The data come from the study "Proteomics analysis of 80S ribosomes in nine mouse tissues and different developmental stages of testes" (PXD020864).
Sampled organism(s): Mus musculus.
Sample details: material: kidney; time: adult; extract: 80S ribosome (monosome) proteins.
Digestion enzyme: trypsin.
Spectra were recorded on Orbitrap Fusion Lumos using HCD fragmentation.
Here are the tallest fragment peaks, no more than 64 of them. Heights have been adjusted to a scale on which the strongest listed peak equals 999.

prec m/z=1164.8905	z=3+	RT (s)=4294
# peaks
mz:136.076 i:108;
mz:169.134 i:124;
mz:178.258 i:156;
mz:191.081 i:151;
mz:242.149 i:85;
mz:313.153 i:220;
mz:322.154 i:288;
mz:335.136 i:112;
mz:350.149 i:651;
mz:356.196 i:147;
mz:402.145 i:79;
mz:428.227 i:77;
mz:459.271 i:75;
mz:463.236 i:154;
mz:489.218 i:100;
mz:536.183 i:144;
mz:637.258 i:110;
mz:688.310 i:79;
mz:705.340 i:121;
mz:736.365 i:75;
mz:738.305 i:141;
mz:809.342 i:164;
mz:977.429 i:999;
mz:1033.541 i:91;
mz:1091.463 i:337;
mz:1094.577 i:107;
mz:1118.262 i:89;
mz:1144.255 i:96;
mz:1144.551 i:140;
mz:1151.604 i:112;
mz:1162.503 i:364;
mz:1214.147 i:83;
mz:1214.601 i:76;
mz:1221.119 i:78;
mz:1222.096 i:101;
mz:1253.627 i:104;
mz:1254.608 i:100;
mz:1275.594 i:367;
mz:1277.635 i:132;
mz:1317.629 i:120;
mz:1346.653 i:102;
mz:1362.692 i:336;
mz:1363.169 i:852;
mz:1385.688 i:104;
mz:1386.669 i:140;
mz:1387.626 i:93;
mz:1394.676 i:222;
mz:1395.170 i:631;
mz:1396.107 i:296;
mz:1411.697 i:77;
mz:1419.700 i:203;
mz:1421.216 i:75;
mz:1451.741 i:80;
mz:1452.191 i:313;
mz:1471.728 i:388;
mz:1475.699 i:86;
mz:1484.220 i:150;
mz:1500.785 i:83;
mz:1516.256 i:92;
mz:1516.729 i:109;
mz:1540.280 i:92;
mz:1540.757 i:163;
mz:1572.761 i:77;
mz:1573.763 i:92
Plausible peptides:
- YWLQNPGELQRPSFSAM[Oxidation]PVLANPAATAAC[Carbamidomethyl]C[Carbamidomethyl]R, probability 0.90
Mods: oxidation on M17, carbamidomethylation on C29 and carbamidomethylation on C30; Calculated mass: 3491.6537 Da; Bond coverage: 13 of 30; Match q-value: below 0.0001; Measured neutral mass: 3491.650 Da; Order taken from the database: Y1-W2, Q4-N5, P6-G7, E8-R11, P12-M17, P18-V19, P23-A24, A27-R31
Fragment matches: 136.08 imm Y; 242.15 internal LQ; 322.15 a2; 350.15 b2; 356.20 internal LQN; 428.23 internal WLQ; 463.24 b3; 489.22 y9 2+; 637.26 y5; 688.31 b5-NH3; 705.34 b5; 736.37 y14 2+; 738.31 y6; 809.34 y7; 977.43 y9; 1091.46 y10; 1162.50 y11; 1275.59 y12; 1317.63 y24 2+; 1385.69 b11; 1394.68 y26 2+; 1395.17 y26 2+ iso1; 1419.70 b26-H2O 2+; 1471.73 y14